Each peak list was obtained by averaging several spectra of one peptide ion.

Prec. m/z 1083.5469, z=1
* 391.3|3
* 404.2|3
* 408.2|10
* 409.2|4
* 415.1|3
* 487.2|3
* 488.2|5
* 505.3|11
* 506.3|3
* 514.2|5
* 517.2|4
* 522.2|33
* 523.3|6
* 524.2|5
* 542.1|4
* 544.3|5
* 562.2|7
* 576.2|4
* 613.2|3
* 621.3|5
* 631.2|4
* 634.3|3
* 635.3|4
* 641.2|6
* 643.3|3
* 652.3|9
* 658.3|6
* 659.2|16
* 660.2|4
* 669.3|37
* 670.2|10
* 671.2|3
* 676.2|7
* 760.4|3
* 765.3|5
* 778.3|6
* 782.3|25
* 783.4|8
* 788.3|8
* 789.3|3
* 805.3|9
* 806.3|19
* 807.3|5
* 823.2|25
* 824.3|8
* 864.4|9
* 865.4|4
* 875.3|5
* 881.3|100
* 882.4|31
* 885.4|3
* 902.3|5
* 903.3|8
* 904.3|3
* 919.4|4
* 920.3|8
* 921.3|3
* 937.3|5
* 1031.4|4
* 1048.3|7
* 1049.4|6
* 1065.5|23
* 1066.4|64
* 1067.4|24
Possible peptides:
- SDVLFNFNK, 99%
Modifications: none
Molecular formula: C50H74N12O15
Calculated monoisotopic mass: 1082.5397 Da
Matched intensity: 59%
Bond coverage: 6 of 8
Residues the ladder does not order: S1-D2, N8-K9
Matched peaks:
* 391.3|3 <?>
* 404.2|3 <?>
* 408.2|10 <y3+>
* 409.2|4 <?>
* 415.1|3 <?>
* 487.2|3 <?>
* 488.2|5 <?>
* 505.3|11 <?>
* 506.3|3 <?>
* 514.2|5 <?>
* 517.2|4 <?>
* 522.2|33 <y4+>
* 523.3|6 <y4+ isotope>
* 524.2|5 <?>
* 542.1|4 <?>
* 544.3|5 <?>
* 562.2|7 <?>
* 576.2|4 <?>
* 613.2|3 <?>
* 621.3|5 <?>
* 631.2|4 <?>
* 634.3|3 <?>
* 635.3|4 <?>
* 641.2|6 <?>
* 643.3|3 <?>
* 652.3|9 <?>
* 658.3|6 <?>
* 659.2|16 <?>
* 660.2|4 <?>
* 669.3|37 <y5+>
* 670.2|10 <y5+ isotope>
* 671.2|3 <?>
* 676.2|7 <?>
* 760.4|3 <?>
* 765.3|5 <?>
* 778.3|6 <?>
* 782.3|25 <y6+>
* 783.4|8 <y6+ isotope>
* 788.3|8 <?>
* 789.3|3 <?>
* 805.3|9 <b7-H2O+>
* 806.3|19 <?>
* 807.3|5 <?>
* 823.2|25 <b7+>
* 824.3|8 <b7+ isotope>
* 864.4|9 <y7-NH3+>
* 865.4|4 <y7-NH3+ isotope>
* 875.3|5 <?>
* 881.3|100 <y7+>
* 882.4|31 <y7+ isotope>
* 885.4|3 <?>
* 902.3|5 <?>
* 903.3|8 <?>
* 904.3|3 <?>
* 919.4|4 <?>
* 920.3|8 <?>
* 921.3|3 <?>
* 937.3|5 <?>
* 1031.4|4 <?>
* 1048.3|7 <?>
* 1049.4|6 <?>
* 1065.5|23 <p-H2O+>
* 1066.4|64 <p-NH3+>
* 1067.4|24 <?>

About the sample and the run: The specimen is from Escherichia coli. The technique used to fragment the peptides was CID. Fragment tolerance: 0.5 m/z.